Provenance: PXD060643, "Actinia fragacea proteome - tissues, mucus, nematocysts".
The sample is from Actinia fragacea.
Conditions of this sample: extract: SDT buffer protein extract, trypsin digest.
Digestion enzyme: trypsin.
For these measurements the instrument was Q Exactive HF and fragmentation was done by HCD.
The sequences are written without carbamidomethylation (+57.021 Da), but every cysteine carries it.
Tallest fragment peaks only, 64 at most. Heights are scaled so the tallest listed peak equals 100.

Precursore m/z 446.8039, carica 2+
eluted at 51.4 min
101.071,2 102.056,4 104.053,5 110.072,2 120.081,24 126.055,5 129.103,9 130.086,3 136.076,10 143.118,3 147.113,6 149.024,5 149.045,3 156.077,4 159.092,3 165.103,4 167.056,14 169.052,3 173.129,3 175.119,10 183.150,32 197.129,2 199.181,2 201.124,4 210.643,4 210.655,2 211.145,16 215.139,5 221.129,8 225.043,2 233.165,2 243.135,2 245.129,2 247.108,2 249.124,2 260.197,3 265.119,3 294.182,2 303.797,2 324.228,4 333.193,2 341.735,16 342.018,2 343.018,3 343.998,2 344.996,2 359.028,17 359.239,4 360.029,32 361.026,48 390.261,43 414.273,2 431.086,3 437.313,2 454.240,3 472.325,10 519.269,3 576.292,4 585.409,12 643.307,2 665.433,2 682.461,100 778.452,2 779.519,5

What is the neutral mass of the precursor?
With 1.00728 as the proton mass, (m/z − 1.00728) × 2 = 891.593 Da.

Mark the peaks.
175.119 -> y1 | 359.239 -> y3 | 472.325 -> y4 | 585.409 -> y5 | 682.461 -> y6 | 341.735 -> y6(2+) | 779.519 -> y7 | 390.261 -> y7(2+) | 211.145 -> b2 | 665.433 -> y6-NH3 | 183.150 -> a2 | 324.228 -> internal PLL | 437.313 -> internal PLLL

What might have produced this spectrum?
LPPLLLAR - 99%

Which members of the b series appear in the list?
b2.

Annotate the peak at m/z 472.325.
m/z 472.325 is y4: the last 4 residues (LLAR), charge 1+.

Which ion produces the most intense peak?
The peak at m/z 682.461 belongs to y6, i.e. the last 6 residues (PLLLAR), charge 1+.

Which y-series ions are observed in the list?
y1, y3, y4, y5, y6 and y7.